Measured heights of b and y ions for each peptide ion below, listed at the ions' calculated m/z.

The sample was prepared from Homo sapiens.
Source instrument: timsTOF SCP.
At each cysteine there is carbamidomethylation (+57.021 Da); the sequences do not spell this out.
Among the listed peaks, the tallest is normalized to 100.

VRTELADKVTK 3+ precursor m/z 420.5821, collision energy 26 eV
(238.166 21.2) (y4++)
(248.160 57.2) (y2+)
(295.679 28.1) (y5++)
(331.198 54.1) (y6++)
(347.229 49.7) (y3+)
(357.224 23.6) (b3+)
(387.740 30.5) (y7++)
(393.211 49.3) (b7++)
(457.259 48.6) (b8++)
(475.324 57.2) (y4+)
(486.267 100.0) (b4+)
(506.793 42.1) (b9++)
(557.317 50.0) (b10++)
(580.835 36.3) (y10++)
(590.351 49.3) (y5+)
(599.351 69.2) (b5+)
(661.388 40.4) (y6+)
(670.388 22.6) (b6+)
(774.472 22.3) (y7+)
(785.415 21.6) (b7+)
(913.510 11.0) (b8+)

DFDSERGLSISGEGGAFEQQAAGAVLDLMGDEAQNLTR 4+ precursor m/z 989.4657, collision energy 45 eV
(276.167 48.8) (y2+)
(389.251 42.1) (y3+)
(502.244 38.3) (y9++)
(503.294 31.7) (y4+)
(567.764 49.6) (y10++)
(624.306 24.6) (y11++)
(631.352 18.3) (y5+)
(702.389 55.0) (y6+)
(738.362 35.4) (y13++)
(750.305 16.2) (b6+)
(754.337 61.2) (b15++)
(789.855 37.5) (b16++)
(807.327 30.0) (b7+)
(831.432 25.0) (y7+)
(863.389 34.2) (b17++)
(887.444 66.7) (y17++)
(920.411 25.8) (b8+)
(946.459 21.7) (y8+)
(991.940 30.4) (b19++)
(1003.480 100.0) (y9+)
(1007.443 19.6) (b9+)
(1091.488 25.4) (b21++)
(1120.527 4.6) (b10+)
(1127.006 33.7) (b22++)
(1134.521 29.2) (y10+)
(1155.517 35.8) (b23++)
(1240.570 42.9) (b25++)
(1247.605 3.8) (y11+)
(1354.625 35.8) (b27++)
(1362.632 27.9) (y12+)

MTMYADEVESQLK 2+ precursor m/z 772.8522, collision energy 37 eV
(233.095 68.5) (b2+)
(364.136 49.4) (b3+)
(475.287 67.3) (y4+)
(527.199 53.6) (b4+)
(598.236 53.0) (b5+)
(604.330 87.5) (y5+)
(703.398 53.6) (y6+)
(832.441 57.1) (y7+)
(941.374 23.2) (b8+)
(947.468 100.0) (y8+)
(1018.505 43.5) (y9+)
(1181.568 30.3) (y10+)
(1413.657 21.4) (y12+)

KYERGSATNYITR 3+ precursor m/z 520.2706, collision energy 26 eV
(276.167 68.8) (y2+)
(292.166 33.5) (b2+)
(361.185 86.4) (b6++)
(389.251 56.2) (y3+)
(396.704 73.3) (b7++)
(447.227 49.4) (b8++)
(504.249 50.6) (b9++)
(552.314 93.2) (y4+)
(569.802 42.6) (y10++)
(634.323 100.0) (y11++)
(634.331 76.1) (b5+)
(666.357 65.9) (y5+)
(692.846 67.0) (b12++)
(715.855 72.2) (y12++)
(721.363 37.5) (b6+)
(767.405 55.1) (y6+)
(792.400 52.3) (b7+)
(893.448 28.4) (b8+)
(1007.490 11.9) (b9+)

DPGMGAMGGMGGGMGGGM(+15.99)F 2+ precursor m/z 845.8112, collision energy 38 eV
(270.108 56.2) (b3+)
(313.122 42.8) (y2+)
(370.143 59.0) (y3+)
(401.149 30.5) (b4+)
(427.165 41.4) (y4+)
(458.170 37.6) (b5+)
(484.186 53.3) (y5+)
(529.208 100.0) (b6+)
(615.227 41.9) (y6+)
(660.248 84.3) (b7+)
(672.248 47.1) (y7+)
(717.269 28.6) (b8+)
(729.269 27.1) (y8+)
(774.291 36.2) (b9+)
(786.291 75.2) (y9+)
(905.331 40.9) (b10+)
(962.353 41.9) (b11+)
(974.353 23.8) (y11+)
(1019.374 31.4) (b12+)
(1031.374 40.5) (y12+)
(1076.396 20.9) (b13+)
(1207.436 36.2) (b14+)
(1264.458 16.2) (b15+)
(1321.479 28.1) (b16+)
(1378.501 30.5) (b17+)

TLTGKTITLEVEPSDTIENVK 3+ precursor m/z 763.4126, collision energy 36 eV
(358.221 36.9) (b7++)
(360.224 28.3) (y3+)
(453.232 34.1) (y8++)
(465.287 17.1) (b9++)
(489.267 24.2) (y4+)
(501.303 24.2) (b5+)
(501.759 100.0) (y9++)
(529.808 32.1) (b10++)
(566.280 41.7) (y10++)
(579.342 34.1) (b11++)
(602.351 12.6) (y5+)
(703.398 26.6) (y6+)
(715.435 25.9) (b7+)
(816.483 27.6) (b8+)
(818.425 14.0) (y7+)
(905.457 24.2) (y8+)
(929.567 22.9) (b9+)
(958.515 21.8) (y17++)
(1002.510 31.4) (y9+)
(1058.609 22.9) (b10+)
(1131.553 14.7) (y10+)
(1157.678 19.5) (b11+)
(1230.621 15.0) (y11+)

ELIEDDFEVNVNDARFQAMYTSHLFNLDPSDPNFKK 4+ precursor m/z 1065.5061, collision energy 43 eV
(243.134 65.3) (b2+)
(356.218 87.4) (b3+)
(374.703 6.0) (y6++)
(466.745 89.2) (y8++)
(485.261 100.0) (b4+)
(524.259 66.5) (y9++)
(600.288 36.5) (b5+)
(633.372 56.3) (y5+)
(715.314 33.5) (b6+)
(748.399 46.7) (y6+)
(932.484 39.5) (y8+)
(1012.000 5.4) (y17++)
(1047.510 40.7) (y9+)
(1090.494 55.1) (b9+)

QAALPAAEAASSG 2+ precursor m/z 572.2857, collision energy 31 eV
(271.140 50.6) (b3+)
(321.140 33.3) (y4+)
(384.224 75.0) (b4+)
(392.178 100.0) (y5+)
(481.277 42.3) (b5+)
(552.314 64.1) (b6+)
(592.257 42.3) (y7+)
(623.351 54.5) (b7+)
(752.394 68.6) (b8+)
(760.347 36.5) (y9+)
(823.431 40.4) (b9+)
(894.468 16.0) (b10+)

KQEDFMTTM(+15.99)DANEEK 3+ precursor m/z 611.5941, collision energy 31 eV
(501.230 14.8) (b4+)
(564.739 62.6) (b9++)
(648.299 100.0) (b5+)
(705.305 70.9) (y6+)
(779.339 65.2) (b6+)
(852.340 49.0) (y7+)
(880.387 23.2) (b7+)

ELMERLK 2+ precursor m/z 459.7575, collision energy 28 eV
(416.298 46.6) (y3+)
(545.341 54.5) (y4+)
(659.318 52.4) (b5+)
(676.381 100.0) (y5+)
(772.402 38.6) (b6+)
(789.465 37.0) (y6+)

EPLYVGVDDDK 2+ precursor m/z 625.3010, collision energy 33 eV
(377.167 24.7) (y3+)
(492.194 97.9) (y4+)
(503.250 100.0) (b4+)
(591.262 90.3) (y5+)
(648.284 53.8) (y6+)
(659.340 51.6) (b6+)
(747.352 53.8) (y7+)
(910.415 93.6) (y8+)

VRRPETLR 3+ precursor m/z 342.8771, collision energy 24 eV
(256.177 13.5) (b2+)
(288.203 27.7) (y2+)
(389.251 56.1) (y3+)
(518.293 100.0) (y4+)
(615.346 50.0) (y5+)

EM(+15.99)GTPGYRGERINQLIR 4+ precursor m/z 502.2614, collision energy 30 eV
(277.085 99.2) (b2+)
(288.203 100.0) (y2+)
(401.287 34.1) (y3+)
(435.154 57.6) (b4+)
(456.791 92.4) (y7++)
(521.312 25.0) (y8++)
(529.346 15.9) (y4+)
(549.823 13.6) (y9++)
(643.389 57.6) (y5+)
(737.916 66.7) (y12++)
(756.473 74.2) (y6+)
(786.442 70.5) (y13++)